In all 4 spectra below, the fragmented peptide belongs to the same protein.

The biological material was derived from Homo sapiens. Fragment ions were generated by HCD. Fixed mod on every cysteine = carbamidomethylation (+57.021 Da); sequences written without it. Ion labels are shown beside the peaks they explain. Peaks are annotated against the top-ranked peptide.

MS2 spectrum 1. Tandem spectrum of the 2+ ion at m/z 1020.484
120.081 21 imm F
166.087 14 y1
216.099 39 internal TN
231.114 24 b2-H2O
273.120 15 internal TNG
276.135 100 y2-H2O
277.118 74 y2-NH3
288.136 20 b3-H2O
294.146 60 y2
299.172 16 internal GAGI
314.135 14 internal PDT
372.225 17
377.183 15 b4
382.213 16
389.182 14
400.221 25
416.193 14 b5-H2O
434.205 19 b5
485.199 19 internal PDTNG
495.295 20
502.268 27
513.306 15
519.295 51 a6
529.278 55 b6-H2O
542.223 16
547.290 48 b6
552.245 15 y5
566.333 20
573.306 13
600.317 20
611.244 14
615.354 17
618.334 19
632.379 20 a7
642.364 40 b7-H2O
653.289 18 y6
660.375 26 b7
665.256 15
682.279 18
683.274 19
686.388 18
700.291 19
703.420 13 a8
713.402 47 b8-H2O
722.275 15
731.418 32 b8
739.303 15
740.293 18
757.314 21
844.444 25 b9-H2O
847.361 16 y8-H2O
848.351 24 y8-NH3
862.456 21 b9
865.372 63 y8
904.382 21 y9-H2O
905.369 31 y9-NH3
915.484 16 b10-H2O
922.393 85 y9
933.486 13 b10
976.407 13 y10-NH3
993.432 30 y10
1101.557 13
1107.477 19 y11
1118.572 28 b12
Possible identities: {"FTGAGILAMANAGPDTNGSQF": 0.99}

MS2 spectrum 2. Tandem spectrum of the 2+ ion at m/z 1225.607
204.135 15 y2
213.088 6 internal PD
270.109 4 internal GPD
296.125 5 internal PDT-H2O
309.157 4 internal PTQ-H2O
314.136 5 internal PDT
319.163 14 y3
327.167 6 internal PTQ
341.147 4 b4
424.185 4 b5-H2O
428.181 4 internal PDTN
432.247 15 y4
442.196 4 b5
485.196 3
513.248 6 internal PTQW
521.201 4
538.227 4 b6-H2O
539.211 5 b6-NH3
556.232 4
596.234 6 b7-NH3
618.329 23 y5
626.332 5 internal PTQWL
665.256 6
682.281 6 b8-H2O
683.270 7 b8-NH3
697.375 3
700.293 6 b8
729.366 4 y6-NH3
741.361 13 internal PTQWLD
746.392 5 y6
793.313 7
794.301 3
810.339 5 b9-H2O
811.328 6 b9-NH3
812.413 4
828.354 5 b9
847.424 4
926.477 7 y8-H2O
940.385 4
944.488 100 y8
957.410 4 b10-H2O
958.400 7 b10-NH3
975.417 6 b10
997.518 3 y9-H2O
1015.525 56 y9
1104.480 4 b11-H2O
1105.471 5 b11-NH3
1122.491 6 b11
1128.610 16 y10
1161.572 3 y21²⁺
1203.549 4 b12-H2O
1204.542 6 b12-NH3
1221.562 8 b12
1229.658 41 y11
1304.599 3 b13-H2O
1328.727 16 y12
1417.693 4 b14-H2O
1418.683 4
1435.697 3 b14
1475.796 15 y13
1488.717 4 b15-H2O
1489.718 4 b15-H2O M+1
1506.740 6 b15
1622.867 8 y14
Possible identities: {"AGPDTNGSQFFVTLAPTQWLDGK": 0.99}

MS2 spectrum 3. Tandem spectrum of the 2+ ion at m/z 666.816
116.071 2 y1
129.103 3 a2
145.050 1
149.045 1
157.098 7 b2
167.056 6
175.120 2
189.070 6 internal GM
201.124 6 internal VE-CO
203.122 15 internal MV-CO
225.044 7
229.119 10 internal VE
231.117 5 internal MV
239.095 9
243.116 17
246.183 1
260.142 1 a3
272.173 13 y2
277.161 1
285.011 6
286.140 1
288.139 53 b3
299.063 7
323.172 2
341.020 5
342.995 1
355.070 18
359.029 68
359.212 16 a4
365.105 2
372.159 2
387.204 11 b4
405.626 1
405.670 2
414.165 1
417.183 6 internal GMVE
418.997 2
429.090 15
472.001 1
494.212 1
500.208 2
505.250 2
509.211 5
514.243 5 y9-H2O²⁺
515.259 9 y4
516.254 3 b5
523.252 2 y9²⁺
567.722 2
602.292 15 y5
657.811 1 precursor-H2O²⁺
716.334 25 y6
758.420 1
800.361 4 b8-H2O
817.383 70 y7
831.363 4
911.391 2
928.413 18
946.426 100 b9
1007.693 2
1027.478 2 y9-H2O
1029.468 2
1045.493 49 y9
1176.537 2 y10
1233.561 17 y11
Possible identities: {"VGMVETNSQDRP": 0.99}

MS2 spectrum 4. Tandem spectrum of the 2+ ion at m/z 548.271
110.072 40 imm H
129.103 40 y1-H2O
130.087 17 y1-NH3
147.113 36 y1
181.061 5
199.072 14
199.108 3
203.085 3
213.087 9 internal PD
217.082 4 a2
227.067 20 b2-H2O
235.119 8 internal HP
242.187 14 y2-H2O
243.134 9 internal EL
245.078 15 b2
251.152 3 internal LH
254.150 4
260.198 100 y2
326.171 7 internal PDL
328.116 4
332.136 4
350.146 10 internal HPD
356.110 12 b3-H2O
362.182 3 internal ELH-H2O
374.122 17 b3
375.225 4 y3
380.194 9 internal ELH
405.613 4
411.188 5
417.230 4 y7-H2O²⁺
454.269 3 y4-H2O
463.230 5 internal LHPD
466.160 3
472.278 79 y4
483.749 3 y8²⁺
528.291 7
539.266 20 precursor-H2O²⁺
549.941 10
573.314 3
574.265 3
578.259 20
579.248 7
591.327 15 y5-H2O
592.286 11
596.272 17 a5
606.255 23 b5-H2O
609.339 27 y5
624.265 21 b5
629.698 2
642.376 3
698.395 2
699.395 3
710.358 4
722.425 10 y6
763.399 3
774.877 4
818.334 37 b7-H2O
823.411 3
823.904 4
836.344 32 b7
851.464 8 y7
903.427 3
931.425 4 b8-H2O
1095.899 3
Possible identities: {"EDELHPDLK": 0.99}

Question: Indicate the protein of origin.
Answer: Peptidyl-prolyl cis-trans isomerase-like 1 (PPIL1, Q9Y3C6).

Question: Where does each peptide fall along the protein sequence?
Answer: EDELHPDLK (83-91), FTGAGILAMANAGPDTNGSQF (92-112), AGPDTNGSQFFVTLAPTQWLDGK (103-125), VGMVETNSQDRP (142-153).

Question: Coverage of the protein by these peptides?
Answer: Of 166 residues, they cover 55 (33%).